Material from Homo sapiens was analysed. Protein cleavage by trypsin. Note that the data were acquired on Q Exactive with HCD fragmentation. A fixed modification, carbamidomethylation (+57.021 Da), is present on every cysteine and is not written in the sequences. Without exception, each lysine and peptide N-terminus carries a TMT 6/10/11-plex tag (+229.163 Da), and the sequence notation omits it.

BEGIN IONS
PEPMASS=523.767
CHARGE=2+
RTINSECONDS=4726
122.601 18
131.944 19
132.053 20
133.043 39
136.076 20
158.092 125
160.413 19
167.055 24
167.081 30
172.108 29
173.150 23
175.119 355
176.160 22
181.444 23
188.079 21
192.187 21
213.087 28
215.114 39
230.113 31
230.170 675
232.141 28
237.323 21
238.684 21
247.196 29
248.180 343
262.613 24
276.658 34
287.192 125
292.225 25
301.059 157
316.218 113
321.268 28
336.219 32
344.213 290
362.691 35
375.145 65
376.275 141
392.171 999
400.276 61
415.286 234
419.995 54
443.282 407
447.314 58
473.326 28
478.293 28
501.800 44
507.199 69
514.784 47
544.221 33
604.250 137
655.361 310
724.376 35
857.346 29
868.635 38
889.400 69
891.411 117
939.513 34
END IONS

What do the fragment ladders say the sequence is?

Precursor at m/z 523.767 and 2+, hence neutral mass 1045.519 Da.

y series, reading in from the C-terminus, initial value water plus a proton (19.018):
y1 175.119: +156.101 = R
y2 232.141: +57.022 = G
y3 392.171: +160.030 = C(+57.02)
y4 507.199: +115.028 = a mass that would fit D
y5 604.250: +97.051 = P
Remainder from the last y ion to MH+: 442.28 = a gap that may be G + R, or N + V, after taking off the terminal +229.16 (this step gives no order)

We read the b series from the N-terminus, starting from a proton (1.007):
b1 344.213: +343.206 = N with the terminal +229.16
b2 443.282: +99.069 = V
b4 655.361: +212.079 = a gap that may be D + P (this step gives no order)
What is left from the last b ion to MH+ less water: 373.16 = a gap (residues unknown)

The steps fix NVP(115.028 Da)CGR, where a mass stands for residues that they leave open.

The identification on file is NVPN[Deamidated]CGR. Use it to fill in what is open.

Gap 115.028 -> N[Deamidated] (115.027)
Total: 1045.518 Da calculated, 1045.519 Da from the precursor.

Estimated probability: 99%
Peak annotations:
y1	175.119
y2	232.141
y3	392.171
y4	507.199
y5	604.250
b1	344.213
b2	443.282
b4	655.361
y1-NH3	158.092
y2-NH3	215.114
y3-NH3	375.145
a1	316.218
a2	415.286
int. PN[Deamidated]	213.087
Imm-C(cam)	133.043
whole tag	230.170